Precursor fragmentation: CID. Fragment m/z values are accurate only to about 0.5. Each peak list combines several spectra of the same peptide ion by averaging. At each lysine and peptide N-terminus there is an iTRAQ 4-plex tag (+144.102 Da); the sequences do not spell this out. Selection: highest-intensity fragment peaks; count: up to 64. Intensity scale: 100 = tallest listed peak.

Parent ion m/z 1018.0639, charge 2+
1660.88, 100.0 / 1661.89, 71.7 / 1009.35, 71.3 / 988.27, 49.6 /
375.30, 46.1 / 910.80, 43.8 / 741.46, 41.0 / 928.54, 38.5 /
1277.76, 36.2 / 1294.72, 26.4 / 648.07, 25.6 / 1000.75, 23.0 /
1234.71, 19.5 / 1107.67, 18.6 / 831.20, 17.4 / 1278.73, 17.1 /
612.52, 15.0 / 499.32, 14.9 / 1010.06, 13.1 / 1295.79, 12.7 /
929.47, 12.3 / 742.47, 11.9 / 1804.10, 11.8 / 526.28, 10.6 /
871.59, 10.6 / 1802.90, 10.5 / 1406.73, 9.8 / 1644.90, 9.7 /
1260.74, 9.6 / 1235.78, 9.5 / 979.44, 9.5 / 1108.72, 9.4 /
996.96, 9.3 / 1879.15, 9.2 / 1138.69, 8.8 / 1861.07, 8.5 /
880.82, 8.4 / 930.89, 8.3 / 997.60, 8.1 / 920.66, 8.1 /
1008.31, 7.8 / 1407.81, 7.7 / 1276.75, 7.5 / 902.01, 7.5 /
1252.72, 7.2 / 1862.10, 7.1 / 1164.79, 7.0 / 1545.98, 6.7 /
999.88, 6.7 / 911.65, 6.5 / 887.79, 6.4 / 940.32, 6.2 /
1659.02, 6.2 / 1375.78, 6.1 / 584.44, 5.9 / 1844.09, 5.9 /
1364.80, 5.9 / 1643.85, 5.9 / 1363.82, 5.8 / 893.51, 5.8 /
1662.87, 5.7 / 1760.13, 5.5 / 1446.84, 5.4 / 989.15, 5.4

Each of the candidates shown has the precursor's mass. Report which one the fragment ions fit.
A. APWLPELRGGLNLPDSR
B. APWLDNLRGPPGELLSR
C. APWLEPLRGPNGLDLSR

APWLEPLRGPNGLDLSR, labeled C.

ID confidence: secure
Fragment annotation:
375.30	y3
499.32	b3
584.44	a4
612.52	b4
648.07	y12 2+
741.46	b5
742.47	b5 iso1
831.20	b14 2+
871.59	y8
910.80	y16 2+
928.54	y9
929.47	y9 iso1
1009.35	p-H2O 2+
1107.67	b8
1108.72	b8 iso1
1164.79	b9
1276.75	y12-H2O
1277.76	y12-NH3
1278.73	y12-NH3 iso1
1294.72	y12
1295.79	y12 iso1
1375.78	b11
1406.73	y13-NH3
1407.81	y13-NH3 iso1
1545.98	b13
1643.85	b14-NH3
1660.88	b14
1661.89	b14 iso1
1844.09	b16-NH3
1861.07	b16
1862.10	b16 iso1